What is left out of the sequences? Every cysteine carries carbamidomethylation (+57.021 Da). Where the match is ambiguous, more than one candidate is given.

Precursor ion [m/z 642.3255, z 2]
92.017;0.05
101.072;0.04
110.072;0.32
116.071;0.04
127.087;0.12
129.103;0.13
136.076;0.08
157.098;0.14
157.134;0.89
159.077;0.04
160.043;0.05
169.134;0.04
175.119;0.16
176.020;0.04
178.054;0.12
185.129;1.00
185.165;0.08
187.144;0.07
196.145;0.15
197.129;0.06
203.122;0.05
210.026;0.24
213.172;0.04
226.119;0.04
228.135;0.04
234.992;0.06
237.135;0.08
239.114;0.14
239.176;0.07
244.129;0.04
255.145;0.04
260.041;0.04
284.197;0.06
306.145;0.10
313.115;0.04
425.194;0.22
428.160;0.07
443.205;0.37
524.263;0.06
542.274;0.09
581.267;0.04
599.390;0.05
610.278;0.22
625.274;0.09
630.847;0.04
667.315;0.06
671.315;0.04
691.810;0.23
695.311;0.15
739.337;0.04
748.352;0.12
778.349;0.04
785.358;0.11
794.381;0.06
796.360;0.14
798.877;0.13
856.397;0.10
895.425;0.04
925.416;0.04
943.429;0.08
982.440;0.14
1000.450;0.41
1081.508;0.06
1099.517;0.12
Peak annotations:
y2 +TW: 306.15
y3 +H: 443.21
y4 +V: 542.27
y5 +E: 671.32
y6 +N: 785.36
y7 +A: 856.40
y8 +S: 943.43
y9 +G: 1000.45
y10 +V: 1099.52
b2 +AL: 185.13
b3 +V: 284.20
y3-H2O: 425.19
y4-H2O: 524.26
y8-H2O: 925.42
y9-H2O: 982.44
y10-H2O: 1081.51
a2: 157.13
int VG-CO: 129.10
int VG: 157.10
int SA: 159.08
int VGS-H2O: 226.12
int VH: 237.14
int HT: 239.11
int VGS: 244.13
immonium H: 110.07
Candidates, best first:
- ALVGSANEVHTW (confidence 0.99)
Modified residues: none
Formula: C57H86N16O18
Calculated mass: 1282.6306 Da
Precursor error: +4.6 ppm
Protein match: Plastocyanin-like domain-containing protein (NITINOP_0723, A0A0S4KVS0)
Residues: 1079-1090
Organism: Candidatus Nitrospira
Neutral mass: 1282.636 Da
Specificity: one end was not made by the enzyme

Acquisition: The sample originates from Candidatus Nitrospira inopinata. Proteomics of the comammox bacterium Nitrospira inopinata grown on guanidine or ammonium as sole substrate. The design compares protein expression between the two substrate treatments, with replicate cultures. Proteolysis was carried out with trypsin. Fragmentation was carried out by HCD, with Q Exactive HF as the instrument.